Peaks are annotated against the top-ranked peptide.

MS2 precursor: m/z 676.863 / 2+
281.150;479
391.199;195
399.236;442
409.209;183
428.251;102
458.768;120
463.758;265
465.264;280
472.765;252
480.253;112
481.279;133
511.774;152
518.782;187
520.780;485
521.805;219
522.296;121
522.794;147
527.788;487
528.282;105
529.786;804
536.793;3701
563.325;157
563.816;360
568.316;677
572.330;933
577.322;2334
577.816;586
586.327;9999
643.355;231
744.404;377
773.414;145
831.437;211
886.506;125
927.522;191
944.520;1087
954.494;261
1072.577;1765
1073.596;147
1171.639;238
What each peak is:
ion	m/z
y2 +VY	281.150
y3 +Q	409.209
y4 +I	522.296
y8	954.494
b3 +LER	399.236
b5 +PF	643.355
b6 +T	744.404
b7 +S	831.437
b8 +I	944.520
b8^2	472.765
b9 +Q	1072.577
b9^2	536.793
b10 +V	1171.639
b10^2	586.327
y3-H2O	391.199
b8-H2O^2	463.758
b9-H2O^2	527.788
b9-NH3^2	528.282
b10-H2O^2	577.322
b10-NH3^2	577.816
internal-SIQV	428.251
ID: LERPFTSIQVY (0.99)
Calculated mass: 1351.7136 Da | Matched intensity: 81% | Backbone bonds with an ion: 7 of 10 | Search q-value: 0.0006 | Organism: Plasmodium falciparum | Specificity: one end was not made by the enzyme | Order not fixed by the main ion series: L1-R3, P4-F5

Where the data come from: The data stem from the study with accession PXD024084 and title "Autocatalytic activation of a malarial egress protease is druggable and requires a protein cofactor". The sample comes from Plasmodium falciparum 3D7. Schizont lysates were immunoprecipitated with anti-HA magnetic beads, separated by SDS-PAGE, and Coomassie bands were excised and digested in-gel with trypsin. Nano-LC on a C18 EasySpray column, DDA on an Orbitrap Fusion Lumos. Conditions of this sample: material: schizonts (in human erythrocytes); extract: anti-HA immunoprecipitate, SDS-PAGE gel band; fraction: gel band D. Digestion of the proteins employed trypsin. Instrument = Orbitrap Fusion Lumos; fragmentation = CID.